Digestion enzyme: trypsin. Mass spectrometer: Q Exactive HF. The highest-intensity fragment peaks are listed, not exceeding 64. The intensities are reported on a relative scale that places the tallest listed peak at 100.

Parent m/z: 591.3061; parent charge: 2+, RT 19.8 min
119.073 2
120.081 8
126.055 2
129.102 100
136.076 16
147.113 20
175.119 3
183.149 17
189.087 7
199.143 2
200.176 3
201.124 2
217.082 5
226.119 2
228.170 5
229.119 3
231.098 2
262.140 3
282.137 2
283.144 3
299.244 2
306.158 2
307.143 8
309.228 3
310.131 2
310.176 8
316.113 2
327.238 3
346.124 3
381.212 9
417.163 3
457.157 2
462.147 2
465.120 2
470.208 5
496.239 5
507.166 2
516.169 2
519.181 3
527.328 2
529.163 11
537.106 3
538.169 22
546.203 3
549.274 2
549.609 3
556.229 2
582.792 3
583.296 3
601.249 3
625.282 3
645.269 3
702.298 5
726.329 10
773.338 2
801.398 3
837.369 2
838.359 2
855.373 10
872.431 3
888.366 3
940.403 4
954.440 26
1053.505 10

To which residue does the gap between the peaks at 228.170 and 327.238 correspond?
That is a gap of 99.068, so it matches valine (V) (residue mass 99.068).

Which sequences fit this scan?
KVVETEDAYK
Probability: 99%
Also possible: none

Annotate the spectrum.
129.102 y1-H2O+; 136.076 Y immonium; 147.113 y1+; 200.176 a2+; 228.170 b2+; 299.244 a3+; 309.228 b3-H2O+; 310.176 y2+; 316.113 EDA internal; 327.238 b3+; 346.124 TED internal; 381.212 y3+; 417.163 TEDA internal; 496.239 y4+; 582.792 prec-NH3++; 583.296 prec-NH3++ isotope; 625.282 y5+; 726.329 y6+; 801.398 b7+; 837.369 y7-H2O+; 855.373 y7+; 872.431 b8+; 954.440 y8+; 1053.505 y9+

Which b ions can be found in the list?
b2, b3, b7 and b8.

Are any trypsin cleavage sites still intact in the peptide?
1, namely after K1.

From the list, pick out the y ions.
y1, y2, y3, y4, y5, y6, y7, y8 and y9.

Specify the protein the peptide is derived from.
Ras-related protein Rab-35 (RAB35, Q15286), residues 128 to 137.